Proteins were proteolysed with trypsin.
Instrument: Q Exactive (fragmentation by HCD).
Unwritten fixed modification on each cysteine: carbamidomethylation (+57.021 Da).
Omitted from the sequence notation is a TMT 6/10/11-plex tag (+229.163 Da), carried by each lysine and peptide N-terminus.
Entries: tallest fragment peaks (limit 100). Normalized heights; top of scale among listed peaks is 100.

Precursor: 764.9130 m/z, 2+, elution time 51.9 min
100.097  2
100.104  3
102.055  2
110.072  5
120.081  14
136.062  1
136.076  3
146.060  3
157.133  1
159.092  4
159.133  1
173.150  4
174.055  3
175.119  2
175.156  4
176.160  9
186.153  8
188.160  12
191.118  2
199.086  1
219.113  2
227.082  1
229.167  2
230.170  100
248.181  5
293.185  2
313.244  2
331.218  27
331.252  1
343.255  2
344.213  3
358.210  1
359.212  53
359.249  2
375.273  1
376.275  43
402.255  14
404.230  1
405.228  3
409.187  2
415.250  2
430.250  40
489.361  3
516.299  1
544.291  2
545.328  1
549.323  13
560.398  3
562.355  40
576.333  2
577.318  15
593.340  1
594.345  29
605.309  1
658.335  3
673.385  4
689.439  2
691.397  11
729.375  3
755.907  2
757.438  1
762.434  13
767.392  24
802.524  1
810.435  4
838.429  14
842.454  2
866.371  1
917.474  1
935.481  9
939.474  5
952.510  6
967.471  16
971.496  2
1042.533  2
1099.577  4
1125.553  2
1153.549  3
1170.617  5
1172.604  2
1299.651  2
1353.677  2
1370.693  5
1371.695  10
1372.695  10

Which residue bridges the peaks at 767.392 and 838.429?
Difference 71.037, in line with alanine (A) (residue mass 71.037).

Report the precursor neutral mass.
It comes to 1527.811 Da, via (m/z − 1.00728) × 2.

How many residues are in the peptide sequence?
8 amino acid residues.

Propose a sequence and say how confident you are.
EAFW(kyn)AEWK (90%)

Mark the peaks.
- 102.055: immonium E
- 120.081: immonium F
- 159.092: immonium W
- 191.118: AF-CO internal
- 219.113: AF internal
- 230.170: whole tag
- 331.218: a1
- 359.212: b1
- 359.249: y1-NH3
- 376.275: y1
- 402.255: a2
- 409.187: AFW(kyn) internal
- 430.250: b2
- 545.328: y2-NH3
- 549.323: a3
- 562.355: y2
- 577.318: b3
- 673.385: y3-H2O
- 691.397: y3
- 755.907: parent-H2O++
- 762.434: y4
- 767.392: b4
- 810.435: a5
- 838.429: b5
- 935.481: y5-NH3
- 939.474: a6
- 952.510: y5
- 967.471: b6
- 1099.577: y6
- 1125.553: a7
- 1153.549: b7
- 1170.617: y7

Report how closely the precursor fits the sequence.
-0.9 ppm, based on a calculated m/z of 764.9137.

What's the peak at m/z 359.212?
m/z 359.212 = b1; the first residue (E), charge 1+.

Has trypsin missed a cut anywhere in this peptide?
Missed sites: 0.